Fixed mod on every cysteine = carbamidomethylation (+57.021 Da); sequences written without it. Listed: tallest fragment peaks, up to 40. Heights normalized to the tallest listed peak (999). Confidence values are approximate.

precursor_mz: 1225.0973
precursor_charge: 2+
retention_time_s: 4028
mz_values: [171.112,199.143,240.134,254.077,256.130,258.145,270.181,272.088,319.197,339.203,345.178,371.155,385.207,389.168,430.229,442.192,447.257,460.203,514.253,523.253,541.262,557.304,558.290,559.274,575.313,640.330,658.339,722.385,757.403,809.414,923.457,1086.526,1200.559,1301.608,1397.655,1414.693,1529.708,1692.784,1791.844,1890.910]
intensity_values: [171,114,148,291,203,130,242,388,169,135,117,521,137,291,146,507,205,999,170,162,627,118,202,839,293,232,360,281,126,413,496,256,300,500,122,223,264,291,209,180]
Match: DSSVAVVVYDITNYNSFQQTAK
Est. probability: 99%
Mods: none
Calculated monoisotopic mass: 2448.1809 Da
Explained intensity: 91%
Backbone bonds with an ion: 16 of 21
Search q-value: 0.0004
Measured neutral mass: 2448.180 Da
Residues whose order the peaks leave open: D1-V4, T20-K22
Labelled peaks: 460.203 b5, 559.274 b6, 541.262 b6-H2O, 371.155 b4-H2O, 442.192 b5-H2O, 1301.608 y11, 923.457 y8, 809.414 y7, 272.088 b3-H2O, 658.339 b7, 1200.559 y10, 575.313 y5, 1692.784 y14, 389.168 b4, 722.385 y6, 1529.708 y13, 1086.526 y9, 270.181 internal VAV, 640.330 b7-H2O, 1414.693 y12, 1791.844 y15, 447.257 y4, 558.290 y5-NH3, 1890.910 y16, 171.112 internal VA, 319.197 y3, 240.134 internal SVA-H2O, 430.229 y4-NH3, 258.145 internal SVA, 757.403 b8, 1397.655 y12-NH3, 557.304 y5-H2O, 345.178 internal SSVA, 199.143 internal VV

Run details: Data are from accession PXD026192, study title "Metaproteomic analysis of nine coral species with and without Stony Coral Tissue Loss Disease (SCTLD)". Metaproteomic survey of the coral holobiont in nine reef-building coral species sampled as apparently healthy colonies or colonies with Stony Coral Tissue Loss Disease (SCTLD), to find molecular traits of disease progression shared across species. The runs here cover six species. Sample details: organism: Dichocoenia stokesii; material: coral nubbin (tissue with skeleton). Protein cleavage by trypsin. Recorded on Orbitrap Fusion Lumos.